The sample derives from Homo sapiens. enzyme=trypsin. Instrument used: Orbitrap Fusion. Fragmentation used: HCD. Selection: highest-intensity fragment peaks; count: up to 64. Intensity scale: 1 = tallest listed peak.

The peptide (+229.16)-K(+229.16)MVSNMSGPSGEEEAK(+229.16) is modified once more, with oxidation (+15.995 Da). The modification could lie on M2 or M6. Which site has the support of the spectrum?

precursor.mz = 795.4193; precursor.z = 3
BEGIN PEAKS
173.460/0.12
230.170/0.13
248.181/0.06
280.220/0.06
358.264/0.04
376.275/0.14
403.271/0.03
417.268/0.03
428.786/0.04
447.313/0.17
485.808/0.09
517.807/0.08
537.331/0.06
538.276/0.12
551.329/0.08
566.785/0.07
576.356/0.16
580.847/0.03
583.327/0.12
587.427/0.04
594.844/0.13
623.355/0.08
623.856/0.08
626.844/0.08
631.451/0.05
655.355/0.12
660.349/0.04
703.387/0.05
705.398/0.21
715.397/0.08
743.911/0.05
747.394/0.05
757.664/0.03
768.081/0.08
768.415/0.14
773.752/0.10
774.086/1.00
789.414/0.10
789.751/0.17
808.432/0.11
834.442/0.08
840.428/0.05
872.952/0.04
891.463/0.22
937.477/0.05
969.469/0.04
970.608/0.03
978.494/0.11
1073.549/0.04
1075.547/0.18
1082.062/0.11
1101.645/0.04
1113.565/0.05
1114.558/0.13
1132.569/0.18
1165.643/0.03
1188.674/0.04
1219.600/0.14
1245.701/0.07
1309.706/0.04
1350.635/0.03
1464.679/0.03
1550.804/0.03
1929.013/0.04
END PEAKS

Position of the modification: M2. Written out: (+229.16)-K(+229.16)M(+15.99)VSNMSGPSGEEEAK(+229.16). Compatible with b5++ at 517.807, y11 at 1350.635 and y12 at 1464.679: M2. Not compatible: M6.

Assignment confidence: 0.99
Fragment ions: 774.086 is precursor-CH4SO+++; 891.463 is y6; 705.398 is y4; 1132.569 is y9; 1075.547 is y8; 447.313 is y2; 789.751 is precursor-H2O+++ 13C; 576.356 is y3; 376.275 is y1; 1219.600 is y10; 1114.558 is y9-H2O; 230.170 is whole tag; 655.355 is b8++; 583.327 is b6++; 538.276 is y8++; 978.494 is y7; 789.414 is precursor-H2O+++; 834.442 is y5; 626.844 is b7++; 517.807 is b5++; 1245.701 is b8-CH4SO; 566.785 is y9++; 747.394 is b10++; 840.428 is b12++; 1188.674 is b7-CH4SO; 1101.645 is b6-CH4SO; 358.264 is y1-H2O; 1309.706 is b8; 587.427 is b1; 969.469 is b14++; 1550.804 is b11; 1350.635 is y11; 970.608 is b5-CH4SO; 1464.679 is y12; 1165.643 is b6; 417.268 is b3++